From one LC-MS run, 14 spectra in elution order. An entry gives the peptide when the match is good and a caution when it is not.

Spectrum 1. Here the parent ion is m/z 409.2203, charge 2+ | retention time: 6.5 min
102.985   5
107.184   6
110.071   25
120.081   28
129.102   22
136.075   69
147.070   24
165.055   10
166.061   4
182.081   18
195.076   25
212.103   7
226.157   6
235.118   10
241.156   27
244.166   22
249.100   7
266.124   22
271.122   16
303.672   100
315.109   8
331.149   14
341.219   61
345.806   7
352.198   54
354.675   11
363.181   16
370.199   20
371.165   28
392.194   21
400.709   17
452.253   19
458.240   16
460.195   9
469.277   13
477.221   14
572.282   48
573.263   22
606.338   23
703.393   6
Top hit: NPHQPPK, secure, 99%
Precursor error: +2.2 ppm | Matched intensity: 55% | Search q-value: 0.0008 | Cleavage: one end was not made by the enzyme | Order not fixed by the main ion series: P6-K7
Peak identities:
mz,ion
244.17,y2+
341.22,y3+
469.28,y4+
606.34,y5+
303.67,y5++
703.39,y6+
352.20,y6++
212.10,b2+
477.22,b4+
129.10,y1-H2O+
226.16,y2-H2O+
452.25,y4-NH3+
195.08,b2-NH3+
331.15,b3-H2O+
460.20,b4-NH3+
400.71,precursor-NH3++
235.12,internal-PH
266.12,internal-HQ
363.18,internal-PHQ
110.07,immonium H

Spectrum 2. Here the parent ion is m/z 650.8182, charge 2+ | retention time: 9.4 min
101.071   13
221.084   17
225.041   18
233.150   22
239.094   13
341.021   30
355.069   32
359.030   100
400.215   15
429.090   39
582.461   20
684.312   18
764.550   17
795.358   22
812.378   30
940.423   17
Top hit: GTQHIM[Oxidation]QAGQTL, probable, 85%
Precursor error: -1.8 ppm | Matched intensity: 33% | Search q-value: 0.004 | Cleavage: one end was not made by the enzyme | Order not fixed by the main ion series: G1-M6, A8-G9, T11-L12
Peak identities:
mz,ion
233.15,y2+
684.31,b6+
812.38,b7+
940.42,b9+
400.22,y4-H2O+
795.36,b7-NH3+
101.07,immonium Q

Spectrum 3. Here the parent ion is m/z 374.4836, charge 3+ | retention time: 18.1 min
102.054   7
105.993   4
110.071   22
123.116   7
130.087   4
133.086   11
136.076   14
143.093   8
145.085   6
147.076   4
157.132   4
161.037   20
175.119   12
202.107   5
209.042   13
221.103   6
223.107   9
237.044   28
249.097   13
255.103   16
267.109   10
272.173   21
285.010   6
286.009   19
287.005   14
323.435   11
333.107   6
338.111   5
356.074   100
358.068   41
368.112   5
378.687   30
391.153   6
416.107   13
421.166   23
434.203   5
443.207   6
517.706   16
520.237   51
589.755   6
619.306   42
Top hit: SC[Methylthio]EHVVC[Methylthio]PR, secure, 99%
Precursor error: +0.3 ppm | Matched intensity: 40% | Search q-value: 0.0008 | Order not fixed by the main ion series: none
Peak identities:
mz,ion
175.12,y1+
272.17,y2+
421.17,y3+
520.24,y4+
619.31,y5+
378.69,y6++
443.21,y7++
517.71,y8++
434.20,y7-H2O++
209.04,a2+
416.11,internal-C[Methylthio]EH
102.05,immonium E
110.07,immonium H

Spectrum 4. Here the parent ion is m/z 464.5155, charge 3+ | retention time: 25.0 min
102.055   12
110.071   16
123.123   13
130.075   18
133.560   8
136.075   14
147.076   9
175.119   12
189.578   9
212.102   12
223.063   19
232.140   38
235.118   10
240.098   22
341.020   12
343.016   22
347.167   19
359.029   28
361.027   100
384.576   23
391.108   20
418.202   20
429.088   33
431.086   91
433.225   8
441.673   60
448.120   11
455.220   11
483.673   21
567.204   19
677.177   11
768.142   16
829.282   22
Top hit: EQAPHC[Methylthio]IC[Methylthio]AN[Deamidated]GR, secure, 99%
Precursor error: -0.3 ppm | Matched intensity: 27% | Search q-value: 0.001 | Order not fixed by the main ion series: E1-P4, C6-I7
Peak identities:
mz,ion
175.12,y1+
232.14,y2+
347.17,y3+
418.20,y4+
567.20,y5+
829.28,y7+
483.67,y8++
240.10,b2-H2O+
102.06,a1+
110.07,immonium H

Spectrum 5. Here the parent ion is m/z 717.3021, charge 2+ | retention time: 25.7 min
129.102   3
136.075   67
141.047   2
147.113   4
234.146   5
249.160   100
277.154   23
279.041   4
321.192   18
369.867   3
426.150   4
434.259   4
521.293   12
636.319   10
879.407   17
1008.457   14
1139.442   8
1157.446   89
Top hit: YIC[Methylthio]EN[Deamidated]QDSISSK, favoured, 65%; else YIC[Methylthio]ENQ[Deamidated]DSISSK, outside chance, 35%
Peak identities for the leading candidate:
mz,ion
147.11,y1+
234.15,y2+
434.26,y4+
521.29,y5+
636.32,y6+
879.41,y8+
1008.46,y9+
1157.45,y10+
277.15,b2+
426.15,b3+
129.10,y1-H2O+
1139.44,y10-H2O+
249.16,a2+
136.08,immonium Y

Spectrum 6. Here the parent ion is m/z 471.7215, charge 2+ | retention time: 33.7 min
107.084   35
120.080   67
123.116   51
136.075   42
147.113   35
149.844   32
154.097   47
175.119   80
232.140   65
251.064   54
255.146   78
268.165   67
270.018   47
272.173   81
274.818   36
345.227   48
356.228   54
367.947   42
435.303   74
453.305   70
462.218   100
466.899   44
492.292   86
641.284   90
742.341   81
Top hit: QATC[Methylthio]FLGR at M+1, secure, 99%
Matched intensity: 41% | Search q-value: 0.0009 | Order not fixed by the main ion series: Q1-A2
Peak identities:
mz,ion
175.12,y1+
232.14,y2+
345.23,y3+
492.29,y4+
641.28,y5+
742.34,y6+
462.22,precursor-H2O++
120.08,immonium F

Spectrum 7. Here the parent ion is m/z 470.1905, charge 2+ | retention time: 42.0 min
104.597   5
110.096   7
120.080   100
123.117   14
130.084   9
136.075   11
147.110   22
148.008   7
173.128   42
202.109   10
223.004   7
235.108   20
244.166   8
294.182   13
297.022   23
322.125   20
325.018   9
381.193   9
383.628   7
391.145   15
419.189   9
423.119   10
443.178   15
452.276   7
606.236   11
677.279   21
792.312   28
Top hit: FDAYC[Methylthio]FK, secure, 99%
Precursor error: -0.2 ppm | Matched intensity: 48% | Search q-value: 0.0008 | Order not fixed by the main ion series: F6-K7
Peak identities:
mz,ion
294.18,y2+
443.18,y3+
606.24,y4+
677.28,y5+
792.31,y6+
235.11,a2+
120.08,immonium F
136.08,immonium Y

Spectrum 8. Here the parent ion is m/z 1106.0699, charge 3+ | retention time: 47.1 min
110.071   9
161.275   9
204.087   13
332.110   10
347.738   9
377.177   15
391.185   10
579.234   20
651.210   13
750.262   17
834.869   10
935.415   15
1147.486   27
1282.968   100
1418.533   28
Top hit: DTDM[Oxidation]DGVGDQC[Methylthio]DNC[Methylthio]PLEHNPDQLDSDSDR at M+2, probable, 90%
Matched intensity: 79% | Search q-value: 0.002 | Order not fixed by the main ion series: D1-D3, D5-V7, G8-N19, P20-D21, Q22-D24, S25-D26, S27-R29
Peak identities:
mz,ion
377.18,y3+
579.23,y5+
935.42,y8+
1147.49,y10+
1282.97,y22++
1418.53,y25++
332.11,b3+
750.26,b7+
110.07,immonium H

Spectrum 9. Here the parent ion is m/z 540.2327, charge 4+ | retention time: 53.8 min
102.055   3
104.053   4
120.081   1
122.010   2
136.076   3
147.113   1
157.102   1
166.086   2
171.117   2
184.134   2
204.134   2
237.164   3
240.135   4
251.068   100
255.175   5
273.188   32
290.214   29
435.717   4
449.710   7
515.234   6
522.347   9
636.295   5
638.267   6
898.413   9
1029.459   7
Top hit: RPHETGGYMLEC[Methylthio]VC[Methylthio]LGN[Deamidated]GK at M+1, probable, 85%
Matched intensity: 21% | Order not fixed by the main ion series: R1-Y8, L10-E11, C12-V13, C14-N17
Peak identities:
mz,ion
147.11,y1+
204.13,y2+
638.27,y6+
898.41,b8+
449.71,b8++
1029.46,b9+
515.23,b9++
636.30,b11++
102.06,immonium E
104.05,immonium M
136.08,immonium Y

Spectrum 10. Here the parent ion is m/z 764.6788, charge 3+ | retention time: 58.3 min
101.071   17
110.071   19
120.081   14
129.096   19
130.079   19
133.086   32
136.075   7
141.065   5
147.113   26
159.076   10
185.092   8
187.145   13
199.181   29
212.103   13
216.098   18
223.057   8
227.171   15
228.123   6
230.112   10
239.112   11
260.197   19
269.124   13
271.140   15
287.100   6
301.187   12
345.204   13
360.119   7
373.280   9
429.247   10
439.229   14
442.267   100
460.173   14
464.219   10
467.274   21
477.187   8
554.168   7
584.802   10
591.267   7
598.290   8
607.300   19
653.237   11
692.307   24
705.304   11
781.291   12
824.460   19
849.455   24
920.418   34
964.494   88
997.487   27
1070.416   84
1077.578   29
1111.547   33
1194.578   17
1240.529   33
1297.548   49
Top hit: AAQLPDM[Oxidation]PLEELGQQVDC[Methylthio]DR at M+2, uncertain, 60%
Peak identities:
mz,ion
554.17,y4+
653.24,y5+
781.29,y6+
271.14,b3+
101.07,immonium Q

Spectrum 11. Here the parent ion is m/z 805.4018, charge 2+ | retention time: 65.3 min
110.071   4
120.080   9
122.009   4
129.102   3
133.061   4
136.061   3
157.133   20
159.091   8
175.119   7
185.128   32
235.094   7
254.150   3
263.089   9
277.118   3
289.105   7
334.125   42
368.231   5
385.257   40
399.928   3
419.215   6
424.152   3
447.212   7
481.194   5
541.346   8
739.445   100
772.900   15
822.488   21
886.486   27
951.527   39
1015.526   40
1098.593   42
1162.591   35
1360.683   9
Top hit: ALC[Methylthio]LFEM[Oxidation]PTGVPLR at M+1, secure, 99%
Matched intensity: 93% | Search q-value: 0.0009 | Order not fixed by the main ion series: A1-L2, P8-T9, G10-V11, P12-L13
Peak identities:
mz,ion
175.12,y1+
385.26,y3+
541.35,y5+
739.45,y7+
886.49,y8+
1015.53,y9+
1162.59,y10+
185.13,b2+
334.13,b3+
447.21,b4+
368.23,y3-NH3+
822.49,y8-CH4SO+
951.53,y9-CH4SO+
1098.59,y10-CH4SO+
1360.68,y12-CH4SO+
157.13,a2+
419.22,a4+
772.90,precursor-CH4SO++
235.09,internal-LC[Methylthio]-CO
254.15,internal-GVP
263.09,internal-LC[Methylthio]
277.12,internal-FE
424.15,internal-FEM[Oxidation]
120.08,immonium F

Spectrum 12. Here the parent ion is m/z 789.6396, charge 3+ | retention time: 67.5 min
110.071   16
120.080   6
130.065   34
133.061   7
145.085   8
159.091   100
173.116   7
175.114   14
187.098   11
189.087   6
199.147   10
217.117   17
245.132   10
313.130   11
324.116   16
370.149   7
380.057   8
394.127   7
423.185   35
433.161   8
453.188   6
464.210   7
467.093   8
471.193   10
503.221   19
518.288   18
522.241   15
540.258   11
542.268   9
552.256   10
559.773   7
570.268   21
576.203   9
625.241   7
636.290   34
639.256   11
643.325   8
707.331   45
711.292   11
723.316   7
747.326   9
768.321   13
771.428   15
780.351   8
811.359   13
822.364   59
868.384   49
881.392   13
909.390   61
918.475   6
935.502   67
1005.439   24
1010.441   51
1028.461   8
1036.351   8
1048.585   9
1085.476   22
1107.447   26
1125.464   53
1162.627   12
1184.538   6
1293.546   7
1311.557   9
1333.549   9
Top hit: GSWGTVC[Methylthio]DDSWDTSDANVVC[Methylthio]R at M+2, probable, 90%
Matched intensity: 49% | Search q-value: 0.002 | Order not fixed by the main ion series: G1-S10, N17-V18, C20-R21
Peak identities:
mz,ion
324.12,y2+
423.19,y3+
636.29,y5+
707.33,y6+
822.36,y7+
909.39,y8+
1010.44,y9+
1125.46,y10+
1311.56,y11+
1107.45,y10-H2O+
1293.55,y11-H2O+
313.13,b3-H2O+
370.15,b4-H2O+
471.19,b5-H2O+
570.27,b6-H2O+
1036.35,b10-H2O+
189.09,internal-TS
380.06,internal-C[Methylthio]DD
467.09,internal-C[Methylthio]DDS
159.09,immonium W

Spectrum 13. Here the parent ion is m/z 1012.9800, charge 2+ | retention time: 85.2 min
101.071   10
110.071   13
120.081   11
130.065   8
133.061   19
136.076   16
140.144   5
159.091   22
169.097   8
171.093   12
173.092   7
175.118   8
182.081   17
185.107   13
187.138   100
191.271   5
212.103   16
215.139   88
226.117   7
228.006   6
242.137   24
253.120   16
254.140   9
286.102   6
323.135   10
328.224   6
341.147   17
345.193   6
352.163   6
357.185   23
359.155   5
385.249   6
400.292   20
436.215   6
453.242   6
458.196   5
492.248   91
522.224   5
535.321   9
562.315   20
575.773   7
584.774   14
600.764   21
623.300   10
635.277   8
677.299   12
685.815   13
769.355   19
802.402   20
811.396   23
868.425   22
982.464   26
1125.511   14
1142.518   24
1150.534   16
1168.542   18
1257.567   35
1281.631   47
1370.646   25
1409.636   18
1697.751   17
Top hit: TLLGPAFAEC[Methylthio]HALVDSTAY, favoured, 80%
Peak identities:
mz,ion
182.08,y1+
253.12,y2+
1697.75,y16+
215.14,b2+
328.22,b3+
385.25,b4+
1257.57,b12+
1370.65,b13+
535.32,b6-H2O+
1168.54,b11-H2O+
584.77,b11-H2O++
226.12,internal-GPA
110.07,immonium H
120.08,immonium F
136.08,immonium Y

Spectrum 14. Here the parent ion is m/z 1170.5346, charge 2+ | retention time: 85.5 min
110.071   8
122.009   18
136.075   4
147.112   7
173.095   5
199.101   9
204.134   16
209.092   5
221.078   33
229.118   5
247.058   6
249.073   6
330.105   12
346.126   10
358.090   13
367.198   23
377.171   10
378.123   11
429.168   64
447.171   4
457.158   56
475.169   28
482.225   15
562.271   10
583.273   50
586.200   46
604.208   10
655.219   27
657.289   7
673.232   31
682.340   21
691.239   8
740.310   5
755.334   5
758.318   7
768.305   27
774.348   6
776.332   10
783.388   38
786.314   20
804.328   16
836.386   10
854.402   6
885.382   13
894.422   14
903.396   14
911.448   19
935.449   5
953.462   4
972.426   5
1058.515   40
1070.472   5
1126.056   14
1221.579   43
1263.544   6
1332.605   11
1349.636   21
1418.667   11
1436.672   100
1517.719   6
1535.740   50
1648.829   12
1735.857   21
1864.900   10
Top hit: EPC[Methylthio]VESLVSQYFQTVTDYGK at M+1, secure, 99%
Matched intensity: 76% | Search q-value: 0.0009 | Order not fixed by the main ion series: E1-V4
Peak identities:
mz,ion
147.11,y1+
204.13,y2+
367.20,y3+
482.23,y4+
583.27,y5+
682.34,y6+
783.39,y7+
911.45,y8+
1058.52,y9+
1221.58,y10+
1349.64,y11+
1436.67,y12+
1535.74,y13+
1648.83,y14+
1735.86,y15+
1864.90,y16+
475.17,b4+
604.21,b5+
691.24,b6+
804.33,b7+
903.40,b8+
894.42,y8-NH3+
1332.61,y11-NH3+
1418.67,y12-H2O+
1517.72,y13-H2O+
209.09,b2-H2O+
358.09,b3-H2O+
457.16,b4-H2O+
586.20,b5-H2O+
673.23,b6-H2O+
786.31,b7-H2O+
885.38,b8-H2O+
972.43,b9-H2O+
1263.54,b11-H2O+
447.17,a4+
776.33,a7+
221.08,internal-C[Methylthio]V-CO
229.12,internal-VE
247.06,internal-PC[Methylthio]
249.07,internal-C[Methylthio]V
346.13,internal-PC[Methylthio]V
136.08,immonium Y

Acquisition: Sample from Homo sapiens. Conditions of this sample: material: amniotic fluid. The digesting enzyme was trypsin. Data were collected on Orbitrap Exploris 480.